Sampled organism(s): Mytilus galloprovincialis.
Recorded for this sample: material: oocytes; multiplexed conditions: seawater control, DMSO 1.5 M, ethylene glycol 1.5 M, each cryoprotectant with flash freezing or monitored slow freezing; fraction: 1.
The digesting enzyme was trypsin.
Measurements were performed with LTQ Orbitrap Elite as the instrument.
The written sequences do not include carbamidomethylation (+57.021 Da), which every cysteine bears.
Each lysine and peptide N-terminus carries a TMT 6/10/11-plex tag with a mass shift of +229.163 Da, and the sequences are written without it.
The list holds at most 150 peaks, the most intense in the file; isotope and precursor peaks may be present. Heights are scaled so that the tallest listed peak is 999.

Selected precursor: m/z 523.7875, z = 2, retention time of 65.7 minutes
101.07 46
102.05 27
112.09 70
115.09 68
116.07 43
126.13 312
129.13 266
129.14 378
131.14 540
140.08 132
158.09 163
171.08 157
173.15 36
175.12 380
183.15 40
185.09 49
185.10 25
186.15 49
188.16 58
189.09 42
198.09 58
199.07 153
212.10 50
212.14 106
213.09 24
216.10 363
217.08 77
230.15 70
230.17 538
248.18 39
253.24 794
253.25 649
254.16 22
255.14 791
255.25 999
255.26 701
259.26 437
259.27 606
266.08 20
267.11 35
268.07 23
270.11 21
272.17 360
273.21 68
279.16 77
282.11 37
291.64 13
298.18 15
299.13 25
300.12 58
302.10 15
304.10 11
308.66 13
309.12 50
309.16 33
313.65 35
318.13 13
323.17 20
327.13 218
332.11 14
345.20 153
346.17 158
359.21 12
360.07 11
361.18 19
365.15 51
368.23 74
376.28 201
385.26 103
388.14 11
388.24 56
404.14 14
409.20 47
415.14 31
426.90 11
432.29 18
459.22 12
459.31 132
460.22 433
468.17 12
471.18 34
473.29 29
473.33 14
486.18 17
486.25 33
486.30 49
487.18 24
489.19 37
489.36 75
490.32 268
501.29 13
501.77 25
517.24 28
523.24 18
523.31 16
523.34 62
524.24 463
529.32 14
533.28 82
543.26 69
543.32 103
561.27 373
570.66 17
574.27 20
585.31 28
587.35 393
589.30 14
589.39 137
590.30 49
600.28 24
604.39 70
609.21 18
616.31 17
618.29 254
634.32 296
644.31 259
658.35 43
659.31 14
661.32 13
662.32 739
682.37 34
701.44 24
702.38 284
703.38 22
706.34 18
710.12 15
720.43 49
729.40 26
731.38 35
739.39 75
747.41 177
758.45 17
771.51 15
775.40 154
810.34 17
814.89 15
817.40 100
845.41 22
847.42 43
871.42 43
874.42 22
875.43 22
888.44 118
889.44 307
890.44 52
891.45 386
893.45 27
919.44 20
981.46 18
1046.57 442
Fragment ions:
m/z 175.12: y1 +R
m/z 272.17: y2 +P
m/z 385.26: y3 +L
m/z 486.30: y4 +T
m/z 587.35: y5 +T
m/z 702.38: y6 +D
m/z 345.20: b1 +D
m/z 460.22: b2 +D
m/z 561.27: b3 +T
m/z 662.32: b4 +T
m/z 775.40: b5 +L
m/z 158.09: y1-NH3
m/z 254.16: y2-H2O
m/z 255.14: y2-NH3
m/z 368.23: y3-NH3
m/z 543.26: b3-H2O
m/z 644.31: b4-H2O
m/z 533.28: a3
m/z 634.32: a4
m/z 747.41: a5
m/z 1046.57: parent
m/z 300.12: internal-DTT-H2O
m/z 318.13: internal-DTT
m/z 112.09: imm R-NH3
m/z 230.17: tag ion
m/z 126.13: tag reporter
m/z 129.13: tag reporter
m/z 129.14: tag reporter
m/z 131.14: tag reporter
m/z 703.38: y6 M+1
Sequence: DDTTLPR (0.99)
Mods: only the fixed ones; Chemical formula: C41[13C]4H76N11[15N]O16; Calculated monoisotopic mass: 1045.5607 Da; Intensity explained: 42%; Backbone bonds with an ion: 6 of 6; Source protein: Leucine-rich PPR motif-containing protein, mitochondrial (MGAL_10B060224, A0A8B6CJW3); Species: Mytilus galloprovincialis; Observed mass: 1045.560 Da